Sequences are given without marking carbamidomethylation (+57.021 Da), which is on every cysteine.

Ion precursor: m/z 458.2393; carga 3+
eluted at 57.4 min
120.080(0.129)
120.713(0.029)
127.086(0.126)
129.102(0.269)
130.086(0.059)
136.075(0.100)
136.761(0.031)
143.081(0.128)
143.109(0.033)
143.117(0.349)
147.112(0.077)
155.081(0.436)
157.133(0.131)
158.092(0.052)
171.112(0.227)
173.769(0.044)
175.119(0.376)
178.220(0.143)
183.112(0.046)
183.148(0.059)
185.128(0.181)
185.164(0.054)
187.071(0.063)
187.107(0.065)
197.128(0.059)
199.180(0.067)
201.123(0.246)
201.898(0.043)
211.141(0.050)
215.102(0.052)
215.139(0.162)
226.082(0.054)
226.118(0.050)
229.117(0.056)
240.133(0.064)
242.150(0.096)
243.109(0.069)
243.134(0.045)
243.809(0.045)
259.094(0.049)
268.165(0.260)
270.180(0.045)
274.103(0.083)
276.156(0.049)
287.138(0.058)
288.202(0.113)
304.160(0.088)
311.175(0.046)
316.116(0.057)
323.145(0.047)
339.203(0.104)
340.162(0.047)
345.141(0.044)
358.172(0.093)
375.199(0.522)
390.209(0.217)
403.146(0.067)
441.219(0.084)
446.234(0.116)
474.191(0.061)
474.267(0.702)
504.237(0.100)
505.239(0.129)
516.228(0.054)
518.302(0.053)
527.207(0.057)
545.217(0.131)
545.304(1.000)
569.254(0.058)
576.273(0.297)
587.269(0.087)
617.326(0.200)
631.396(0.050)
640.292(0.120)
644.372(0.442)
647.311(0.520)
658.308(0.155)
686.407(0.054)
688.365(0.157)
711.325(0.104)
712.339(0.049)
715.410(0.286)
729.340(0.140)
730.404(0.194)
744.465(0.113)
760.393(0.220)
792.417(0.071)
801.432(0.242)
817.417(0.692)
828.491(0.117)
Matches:
  AASGEELAVAVAER - 0.99
PTMs: none
Elemental formula: C57H97N17O22
Calculated monoisotopic mass: 1371.6994 Da
Error: -2.4 ppm
Matched intensity: 38%
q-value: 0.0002
Protein: Retinaldehyde-binding protein 1 (RLBP1, P12271)
Location: 74-87
Precursor neutral mass: 1371.696 Da
Cleavage: one end was not made by the enzyme
Matched peaks:
143.081	b(2)
158.092	y(1)-NH3
175.119	y(1)
242.150	internal-AVA
270.180	internal-VAV
274.103	internal-SGE
287.138	b(4)
304.160	y(2)
316.116	internal-GEE
345.141	internal-ASGE
358.172	y(3)-NH3
375.199	y(3)
403.146	internal-SGEE
474.267	y(4)
527.207	b(6)-H2O
545.217	b(6)
545.304	y(5)
640.292	b(7)-H2O
644.372	y(6)
658.308	b(7)
711.325	b(8)-H2O
715.410	y(7)
729.340	b(8)
828.491	y(8)

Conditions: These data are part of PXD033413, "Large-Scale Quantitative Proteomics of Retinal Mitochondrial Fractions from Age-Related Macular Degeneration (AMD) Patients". The sample was sourced from Homo sapiens. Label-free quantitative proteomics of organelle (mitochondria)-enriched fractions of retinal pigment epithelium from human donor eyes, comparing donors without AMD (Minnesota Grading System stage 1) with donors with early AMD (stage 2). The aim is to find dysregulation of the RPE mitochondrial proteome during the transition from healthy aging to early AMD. Experimental condition: material: retinal pigment epithelium, organelle-enriched fraction; clinical group: early AMD (Minnesota Grading System stage 2). Protein digestion was performed with trypsin. These spectra were measured on Orbitrap Fusion Lumos.